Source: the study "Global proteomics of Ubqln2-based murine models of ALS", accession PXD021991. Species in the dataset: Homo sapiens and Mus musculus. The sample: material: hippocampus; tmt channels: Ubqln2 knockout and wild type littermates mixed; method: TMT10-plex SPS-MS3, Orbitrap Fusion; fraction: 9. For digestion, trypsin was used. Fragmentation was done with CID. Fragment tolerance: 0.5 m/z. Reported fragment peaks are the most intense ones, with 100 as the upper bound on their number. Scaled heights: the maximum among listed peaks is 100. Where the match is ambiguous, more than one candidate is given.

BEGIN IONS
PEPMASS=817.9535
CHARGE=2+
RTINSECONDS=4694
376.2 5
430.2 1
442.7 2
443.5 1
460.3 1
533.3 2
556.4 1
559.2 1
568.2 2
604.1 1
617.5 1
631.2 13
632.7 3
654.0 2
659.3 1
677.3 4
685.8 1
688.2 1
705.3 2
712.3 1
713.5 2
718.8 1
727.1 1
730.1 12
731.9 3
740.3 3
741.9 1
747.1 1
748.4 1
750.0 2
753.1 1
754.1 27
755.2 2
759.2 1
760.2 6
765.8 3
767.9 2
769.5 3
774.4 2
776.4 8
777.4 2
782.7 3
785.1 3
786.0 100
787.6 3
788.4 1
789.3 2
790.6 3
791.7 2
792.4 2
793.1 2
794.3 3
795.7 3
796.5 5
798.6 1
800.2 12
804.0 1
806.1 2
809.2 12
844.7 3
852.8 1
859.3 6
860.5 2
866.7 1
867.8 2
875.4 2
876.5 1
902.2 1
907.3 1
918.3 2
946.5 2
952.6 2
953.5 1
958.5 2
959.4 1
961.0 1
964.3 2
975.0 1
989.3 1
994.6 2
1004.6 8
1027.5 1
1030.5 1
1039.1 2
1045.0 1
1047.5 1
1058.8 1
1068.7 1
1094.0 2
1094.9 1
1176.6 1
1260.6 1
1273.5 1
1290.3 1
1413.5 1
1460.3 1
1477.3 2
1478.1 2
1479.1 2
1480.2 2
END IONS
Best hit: (+229.16)-DNGDEVVSTLK(+229.16)
Chance of being right: 99%
Competing matches: none found
PTMs: a TMT 6/10/11-plex tag on the N-terminus and a TMT 6/10/11-plex tag on K11; Precursor error: -0.3 ppm; Matched intensity: 20%; Stretches of unproven order: D1-D4, S8-L10
What each peak is: {"631.2": "b4", "809.2": "precursor-H2O(2+)", "1004.6": "y7", "776.4": "y5", "760.2": "b5", "859.3": "b6", "376.2": "y1", "677.3": "y4", "777.4": "y5 13C", "875.4": "y6", "958.5": "b7", "860.5": "b6 13C", "876.5": "y6 13C", "959.4": "b7 13C"}